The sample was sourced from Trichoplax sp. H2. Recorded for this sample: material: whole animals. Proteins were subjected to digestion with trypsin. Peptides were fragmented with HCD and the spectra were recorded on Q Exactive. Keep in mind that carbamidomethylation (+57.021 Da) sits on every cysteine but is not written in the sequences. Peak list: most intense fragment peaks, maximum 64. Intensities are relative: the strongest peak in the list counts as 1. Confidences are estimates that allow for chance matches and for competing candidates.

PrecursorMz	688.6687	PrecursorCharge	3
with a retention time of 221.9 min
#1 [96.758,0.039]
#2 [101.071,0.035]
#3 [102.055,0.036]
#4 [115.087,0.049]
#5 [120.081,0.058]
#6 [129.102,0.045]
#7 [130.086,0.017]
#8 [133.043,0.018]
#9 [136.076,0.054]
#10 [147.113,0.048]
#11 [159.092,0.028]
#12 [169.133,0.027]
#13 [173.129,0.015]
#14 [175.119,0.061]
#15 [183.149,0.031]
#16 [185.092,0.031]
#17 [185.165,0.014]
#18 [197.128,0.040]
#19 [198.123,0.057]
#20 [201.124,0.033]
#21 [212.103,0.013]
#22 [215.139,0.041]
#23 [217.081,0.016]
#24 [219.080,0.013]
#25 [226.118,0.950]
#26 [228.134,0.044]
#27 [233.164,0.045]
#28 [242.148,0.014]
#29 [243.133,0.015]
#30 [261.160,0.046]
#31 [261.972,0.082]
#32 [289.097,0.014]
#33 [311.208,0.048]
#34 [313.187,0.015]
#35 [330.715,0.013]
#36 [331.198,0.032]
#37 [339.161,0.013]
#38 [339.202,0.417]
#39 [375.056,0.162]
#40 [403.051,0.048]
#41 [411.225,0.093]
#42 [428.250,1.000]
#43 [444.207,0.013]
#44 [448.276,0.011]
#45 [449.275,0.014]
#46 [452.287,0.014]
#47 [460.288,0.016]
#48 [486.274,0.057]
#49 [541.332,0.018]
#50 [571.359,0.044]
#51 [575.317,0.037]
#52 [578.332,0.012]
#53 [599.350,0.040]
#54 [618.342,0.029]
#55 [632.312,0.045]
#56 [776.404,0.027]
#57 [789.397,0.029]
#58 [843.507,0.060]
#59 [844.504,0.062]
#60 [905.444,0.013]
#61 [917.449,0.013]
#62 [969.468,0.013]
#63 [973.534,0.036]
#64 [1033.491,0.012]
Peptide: ISGADINSICQESAMQAIR (confidence 0.90)
Molecular formula: C83H142N26O31S2; Calculated monoisotopic mass: 2062.9776 Da; Precursor mass error: +3.2 ppm; Bonds covered: 7 of 18; Protein: AAA+ ATPase domain-containing protein (TRIADDRAFT_50249, B3RW83); Location: 344-362; Neutral mass: 2062.984 Da; Residues the ladder does not order: I1-S2, G3-D5, I6-C10, S13-A14, M15-I18
Fragment assignments: y1 175.119; y5 618.342; y7 776.404; y8 905.444; y9 1033.491; b2 201.124; b5 444.207; a2 173.129; Imm-Q 101.071; Imm-E 102.055; Imm-C(cam) 133.043